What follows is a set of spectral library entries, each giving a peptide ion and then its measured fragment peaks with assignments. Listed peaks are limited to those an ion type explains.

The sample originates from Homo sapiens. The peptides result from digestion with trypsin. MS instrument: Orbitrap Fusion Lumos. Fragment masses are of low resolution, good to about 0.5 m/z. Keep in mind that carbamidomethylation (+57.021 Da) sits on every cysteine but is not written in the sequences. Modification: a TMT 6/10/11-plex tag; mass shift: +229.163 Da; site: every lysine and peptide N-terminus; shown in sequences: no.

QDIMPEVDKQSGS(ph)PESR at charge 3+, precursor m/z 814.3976
> (262.19, 205) (y2)
> (358.25, 46) (b1)
> (470.28, 62) (y4-18)
> (473.29, 308) (b2)
> (474.29, 33) (b2 isotope)
> (488.30, 476) (y4)
> (489.46, 45) (y4 isotope)
> (557.32, 24) (y5-98)
> (586.49, 139) (b3)
> (593.90, 691) (y9-98^2)
> (634.01, 39) (y9-18^2)
> (637.28, 53) (y5-18)
> (643.04, 176) (y9^2)
> (717.36, 283) (b4)
> (758.23, 157) (b9^2)
> (765.49, 159) (y12-98^2)
> (822.16, 115) (b10^2)
> (863.15, 48) (y13^2)
> (865.61, 87) (b11^2)
> (879.61, 86) (y14-98^2)
> (894.20, 58) (b12^2)
> (928.71, 1000) (y14^2 or b13-98^2)
> (936.17, 294) (y15-98^2)
> (943.55, 104) (b6)
> (968.42, 53) (b13-18^2)
> (977.14, 38) (b14-98^2)
> (985.05, 87) (y15^2)
> (993.70, 80) (y16-98^2)
> (1041.77, 528) (b15-98^2)
> (1090.84, 119) (b15^2)
> (1125.16, 38) (b16-18^2)
> (1139.62, 27) (b8-18)
> (1157.60, 414) (b8)
> (1158.76, 63) (b8 isotope)
> (1186.72, 23) (y9-98)
How sure: 95%

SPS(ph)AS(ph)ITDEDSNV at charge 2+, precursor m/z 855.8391
> (317.25, 148) (b1)
> (319.25, 77) (y3)
> (434.10, 94) (y4)
> (553.35, 69) (a3)
> (554.36, 48) (b4-98)
> (652.14, 165) (b4)
> (678.21, 218) (y6)
> (779.30, 1000) (y7)
> (834.34, 956) (b6-98)
> (846.63, 619) (precursor-18^2)
> (1015.47, 238) (b7-18)
> (1033.45, 67) (b7)
> (1050.44, 64) (b8-98)
> (1059.41, 93) (y9)
> (1148.54, 107) (b8)
> (1277.69, 359) (b9)
> (1394.37, 75) (y12)
> (1479.52, 70) (b11)
How sure: 90%
Lower-ranked matches: S(ph)PSAS(ph)ITDEDSNV (10%)

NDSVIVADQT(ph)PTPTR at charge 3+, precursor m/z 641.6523
> (276.29, 17) (y2)
> (286.22, 84) (y5^2)
> (373.36, 513) (y3)
> (374.27, 69) (y3 isotope)
> (379.79, 364) (b5^2)
> (429.27, 1000) (b6^2)
> (440.78, 64) (y7^2)
> (459.25, 50) (b2)
> (465.03, 462) (b7^2)
> (498.48, 174) (y8^2)
> (524.93, 103) (y9-18^2)
> (534.01, 357) (y9^2)
> (546.24, 167) (b3)
> (571.34, 709) (y5)
> (583.68, 399) (y10^2)
> (627.93, 542) (b10-98^2)
> (645.43, 298) (b4)
> (676.98, 256) (b10^2)
> (716.36, 87) (b11-18^2)
> (752.43, 313) (y6)
> (758.45, 950) (b5)
> (759.46, 137) (b5 isotope)
> (775.72, 121) (b13-98^2 or b12^2)
> (857.48, 459) (b6)
> (858.61, 112) (b6 isotope)
> (862.45, 50) (y7-18)
> (866.06, 45) (b14-18^2)
> (875.12, 101) (b14^2)
> (880.39, 125) (y7)
> (928.41, 159) (b7)
> (929.39, 97) (b7 isotope)
> (977.45, 25) (y8-18)
> (995.40, 289) (y8)
> (996.49, 83) (y8 isotope)
> (1043.53, 94) (b8)
> (1066.48, 199) (y9)
> (1165.53, 43) (y10)
> (1166.60, 21) (y10 isotope)
> (1171.54, 36) (b9)
> (1254.54, 18) (b10-98)
How sure: 99%